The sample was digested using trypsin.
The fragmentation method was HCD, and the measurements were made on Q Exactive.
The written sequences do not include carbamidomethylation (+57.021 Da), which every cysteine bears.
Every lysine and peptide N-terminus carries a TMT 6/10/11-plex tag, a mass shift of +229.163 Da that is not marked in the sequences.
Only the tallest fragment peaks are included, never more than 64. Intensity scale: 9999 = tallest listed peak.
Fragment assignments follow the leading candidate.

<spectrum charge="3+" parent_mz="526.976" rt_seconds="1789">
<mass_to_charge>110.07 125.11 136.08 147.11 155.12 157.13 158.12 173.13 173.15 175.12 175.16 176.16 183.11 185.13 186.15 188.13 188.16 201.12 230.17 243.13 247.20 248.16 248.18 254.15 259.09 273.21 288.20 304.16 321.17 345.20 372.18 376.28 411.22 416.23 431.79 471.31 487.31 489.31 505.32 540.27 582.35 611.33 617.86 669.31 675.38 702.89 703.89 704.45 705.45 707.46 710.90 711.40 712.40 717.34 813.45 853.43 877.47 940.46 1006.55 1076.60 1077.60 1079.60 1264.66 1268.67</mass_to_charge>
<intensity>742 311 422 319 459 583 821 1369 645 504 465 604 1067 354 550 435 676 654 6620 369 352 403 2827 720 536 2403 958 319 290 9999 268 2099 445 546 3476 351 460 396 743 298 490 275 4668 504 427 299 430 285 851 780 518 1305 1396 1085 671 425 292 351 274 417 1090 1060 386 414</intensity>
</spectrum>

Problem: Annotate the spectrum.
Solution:
| m/z | ion |
|---|---|
| 376.28 | y1 +K |
| 505.32 | y2 +E |
| 431.79 | y3(2+) +K |
| 489.31 | y4(2+) +D |
| 582.35 | y5(2+) +W |
| 617.86 | y6(2+) +A |
| 345.20 | b1 +D |
| 416.23 | b2 +A |
| 717.34 | b4 +WD |
| 487.31 | y2-18 |
| 230.17 | intact tag |

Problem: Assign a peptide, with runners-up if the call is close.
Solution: DAWDKEK
Confidence: confident

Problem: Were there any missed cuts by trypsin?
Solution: 1 altogether: after K5.

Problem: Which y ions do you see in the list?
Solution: y1, y2, y3, y4, y5 and y6.

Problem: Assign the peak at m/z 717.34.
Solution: The peak at m/z 717.34 comes from b4, that is, the first 4 residues (DAWD), charge 1+.

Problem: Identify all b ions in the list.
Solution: b1, b2 and b4.